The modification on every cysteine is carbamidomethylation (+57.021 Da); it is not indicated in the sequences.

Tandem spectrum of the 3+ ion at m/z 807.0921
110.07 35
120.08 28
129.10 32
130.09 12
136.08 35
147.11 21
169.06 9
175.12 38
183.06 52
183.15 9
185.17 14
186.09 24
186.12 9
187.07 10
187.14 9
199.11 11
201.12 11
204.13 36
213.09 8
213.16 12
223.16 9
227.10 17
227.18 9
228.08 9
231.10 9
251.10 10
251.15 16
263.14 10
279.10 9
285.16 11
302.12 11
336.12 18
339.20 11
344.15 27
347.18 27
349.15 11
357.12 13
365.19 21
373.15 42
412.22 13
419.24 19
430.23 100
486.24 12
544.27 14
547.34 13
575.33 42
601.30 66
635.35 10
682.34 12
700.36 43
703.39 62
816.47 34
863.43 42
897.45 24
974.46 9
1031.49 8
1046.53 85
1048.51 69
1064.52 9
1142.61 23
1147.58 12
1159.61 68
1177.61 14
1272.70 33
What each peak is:
110.07: imm(H)
129.10: y1-H2O
130.09: y1-NH3
136.08: imm(Y)
147.11: y1
169.06: int(EG-H2O)
185.17: int(LV-CO)
186.09: int(GQ)
186.12: y2-H2O
187.07: int(EG)
199.11: int(PE-CO)
204.13: y2
213.16: int(LV)
223.16: a2
227.10: int(PE)
227.18: int(IL)
251.15: b2
263.14: int(YV)
285.16: int(VGQ)
339.20: int(PIQ)
344.15: int(LN(deam)D)
347.18: b3-H2O
349.15: int(GQY)
365.19: b3
412.22: y4-H2O
430.23: y4
544.27: y5
547.34: a5
575.33: b5
601.30: y6
682.34: int(PIQLN(deam)D)
700.36: y7
703.39: b6
816.47: b7
863.43: y8
974.46: y9-NH3
1046.53: b9
1048.51: y10
1147.58: y11
1159.61: b10
1272.70: b11
Candidates, best first:
- HINPIQLN(deam)DILVGQYVGNPEGK: 95%
Mods: deamidation on N8
Formula: C108H171N29O34
Theoretical neutral mass: 2418.2543 Da
Mass error: +0.1 ppm
Share of listed intensity explained: 74%
Bond coverage: 16 of 21
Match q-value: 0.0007

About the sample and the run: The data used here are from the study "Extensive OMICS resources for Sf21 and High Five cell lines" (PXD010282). The study's record names Spodoptera frugiperda and Trichoplusia ni. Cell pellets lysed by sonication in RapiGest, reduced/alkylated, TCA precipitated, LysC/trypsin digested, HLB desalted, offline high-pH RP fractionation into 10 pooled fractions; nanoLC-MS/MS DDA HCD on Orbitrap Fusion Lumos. Experimental condition: strain: Sf21; material: cells; extract: tryptic peptides, high pH reversed-phase prefractionated; method: MaxQuant Andromeda peak list, HCD FTMS. Proteins were digested with trypsin. Fragment m/z values are singly charged equivalents where a charge could be assigned, and as recorded otherwise.